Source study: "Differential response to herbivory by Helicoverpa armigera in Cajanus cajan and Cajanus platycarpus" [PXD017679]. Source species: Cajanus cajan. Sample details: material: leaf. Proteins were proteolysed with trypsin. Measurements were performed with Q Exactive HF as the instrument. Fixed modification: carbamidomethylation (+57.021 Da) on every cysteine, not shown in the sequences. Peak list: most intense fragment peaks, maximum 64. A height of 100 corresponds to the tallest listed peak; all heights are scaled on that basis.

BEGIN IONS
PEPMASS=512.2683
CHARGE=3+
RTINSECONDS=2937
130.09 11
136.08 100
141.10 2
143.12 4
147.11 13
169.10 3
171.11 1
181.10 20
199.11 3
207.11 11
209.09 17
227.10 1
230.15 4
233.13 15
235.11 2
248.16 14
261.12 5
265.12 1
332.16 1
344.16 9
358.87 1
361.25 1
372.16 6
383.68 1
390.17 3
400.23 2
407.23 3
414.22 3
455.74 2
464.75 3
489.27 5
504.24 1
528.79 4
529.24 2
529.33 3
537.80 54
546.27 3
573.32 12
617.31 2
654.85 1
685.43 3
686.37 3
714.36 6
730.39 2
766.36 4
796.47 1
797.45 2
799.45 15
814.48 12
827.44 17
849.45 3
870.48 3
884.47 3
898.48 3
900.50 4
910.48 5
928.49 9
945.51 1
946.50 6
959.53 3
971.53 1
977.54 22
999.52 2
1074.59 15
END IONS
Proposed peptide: EPYAPYERPALTK
Assignment confidence: 0.99
Modifications: none
Chemical formula: C71H107N17O21
Calculated mass: 1533.7827 Da
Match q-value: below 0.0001
Protein's organism: Cajanus cajan
Order taken from the database: E1-P2, P9-A10
Fragment ions: [(147.11, "y1"), (248.16, "y2"), (361.25, "y3"), (529.33, "y5"), (685.43, "y6"), (814.48, "y7"), (977.54, "y8"), (489.27, "y8^2"), (1074.59, "y9"), (537.80, "y9^2"), (573.32, "y10^2"), (654.85, "y11^2"), (227.10, "b2"), (390.17, "b3"), (130.09, "y1-NH3"), (230.15, "y2-H2O"), (796.47, "y7-H2O"), (797.45, "y7-NH3"), (959.53, "y8-H2O"), (528.79, "y9-H2O^2"), (209.09, "b2-H2O"), (372.16, "b3-H2O"), (199.11, "a2"), (141.10, "internal AP-CO"), (169.10, "internal AP"), (207.11, "internal YA-CO"), (233.13, "internal PY-CO"), (235.11, "internal YA"), (261.12, "internal PY"), (332.16, "internal PYA"), (546.27, "internal PYER"), (714.36, "internal PYERPA"), (136.08, "Imm-Y")]